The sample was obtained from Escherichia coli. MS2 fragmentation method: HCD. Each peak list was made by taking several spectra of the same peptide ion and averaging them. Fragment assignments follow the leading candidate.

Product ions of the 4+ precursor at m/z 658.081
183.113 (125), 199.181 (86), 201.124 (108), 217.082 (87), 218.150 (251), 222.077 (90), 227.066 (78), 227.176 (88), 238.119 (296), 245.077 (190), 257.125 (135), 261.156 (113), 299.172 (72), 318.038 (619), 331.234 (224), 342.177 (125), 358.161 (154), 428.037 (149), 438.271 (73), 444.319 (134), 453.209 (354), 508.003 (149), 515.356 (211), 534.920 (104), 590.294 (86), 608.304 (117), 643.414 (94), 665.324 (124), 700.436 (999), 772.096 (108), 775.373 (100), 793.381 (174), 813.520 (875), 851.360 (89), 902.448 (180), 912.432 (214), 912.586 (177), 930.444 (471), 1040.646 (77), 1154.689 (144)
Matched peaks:
218.15	y2 +AK
331.23	y3 +L
444.32	y4 +L
515.36	y5 +A
643.41	y6 +Q
700.44	y7 +G
813.52	y8 +L
912.59	y9 +V
1040.65	y10 +Q
1154.69	y11 +N
201.12	y2-NH3
199.18	int LL-CO
217.08	int ED-CO
227.07	int ED-H2O
227.18	int LL
245.08	int ED
257.13	int GQA
299.17	int LGQ
342.18	int NQV
358.16	int EDL
Putative peptide: REDLLH(+79.97)GGAH(+79.97)KTNQVLGQALLAK
ID confidence: fairly confident
Other contenders: n/a
Modified residues: phosphorylation on H6 and phosphorylation on H10
Intensity explained: 54%
From protein: Tryptophan synthase beta chain (trpB, P0A879)
Protein positions: 77-99
Species: Escherichia coli